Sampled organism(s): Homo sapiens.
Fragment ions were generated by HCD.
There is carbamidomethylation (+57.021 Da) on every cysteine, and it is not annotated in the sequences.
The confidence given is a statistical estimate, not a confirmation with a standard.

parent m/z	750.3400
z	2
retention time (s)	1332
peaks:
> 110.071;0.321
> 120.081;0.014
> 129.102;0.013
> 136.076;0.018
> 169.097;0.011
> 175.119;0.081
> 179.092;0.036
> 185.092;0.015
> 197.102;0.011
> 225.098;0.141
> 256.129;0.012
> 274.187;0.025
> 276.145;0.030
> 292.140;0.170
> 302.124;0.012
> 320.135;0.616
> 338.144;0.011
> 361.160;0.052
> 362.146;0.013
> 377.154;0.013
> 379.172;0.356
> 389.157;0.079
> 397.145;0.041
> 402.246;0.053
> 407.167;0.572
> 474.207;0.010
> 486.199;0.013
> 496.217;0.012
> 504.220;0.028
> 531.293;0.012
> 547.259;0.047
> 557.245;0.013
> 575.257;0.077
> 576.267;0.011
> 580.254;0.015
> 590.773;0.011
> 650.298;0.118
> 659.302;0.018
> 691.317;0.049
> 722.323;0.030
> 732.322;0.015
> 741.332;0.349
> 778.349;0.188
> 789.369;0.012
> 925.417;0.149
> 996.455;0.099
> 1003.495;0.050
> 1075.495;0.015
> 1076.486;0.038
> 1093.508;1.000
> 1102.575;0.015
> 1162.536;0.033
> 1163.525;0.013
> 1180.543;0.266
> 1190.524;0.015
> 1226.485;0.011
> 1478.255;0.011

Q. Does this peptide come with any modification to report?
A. Yes. To report: cyclisation to pyroglutamate on the N-terminus.

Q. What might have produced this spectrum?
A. (pyro)-QAHSPAFSCEQVR 0.99

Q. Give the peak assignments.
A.
  175.119 y1
  274.187 y2
  402.246 y3
  531.293 y4
  691.317 y5
  778.349 y6
  925.417 y7
  996.455 y8
  1093.508 y9
  547.259 y9++
  1180.543 y10
  590.773 y10++
  659.302 y11++
  320.135 b3
  407.167 b4
  504.220 b5
  575.257 b6
  722.323 b7
  1226.485 b11
  1075.495 y9-H2O
  1076.486 y9-NH3
  1162.536 y10-H2O
  1163.525 y10-NH3
  650.298 y11-H2O++
  302.124 b3-H2O
  389.157 b4-H2O
  557.245 b6-H2O
  292.140 a3
  379.172 a4
  741.332 parent-H2O++
  169.097 internal-PA
  185.092 internal-SP
  197.102 internal-HS-CO
  225.098 internal-HS
  256.129 internal-SPA
  110.071 Imm-H
  120.081 Imm-F

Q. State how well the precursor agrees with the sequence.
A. Against the calculated m/z of 750.3384, the error is +2.1 ppm.

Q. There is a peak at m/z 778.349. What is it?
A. The ion observed at m/z 778.349 is y6. It represents the last 6 residues (SCEQVR), charge 1+.

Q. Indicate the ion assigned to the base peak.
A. m/z: 1093.508 | Ion: y9 | Description: the last 9 residues (PAFSCEQVR), charge 1+

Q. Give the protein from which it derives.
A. Monocyte differentiation antigen CD14 (CD14, P08571), residues 179 to 191.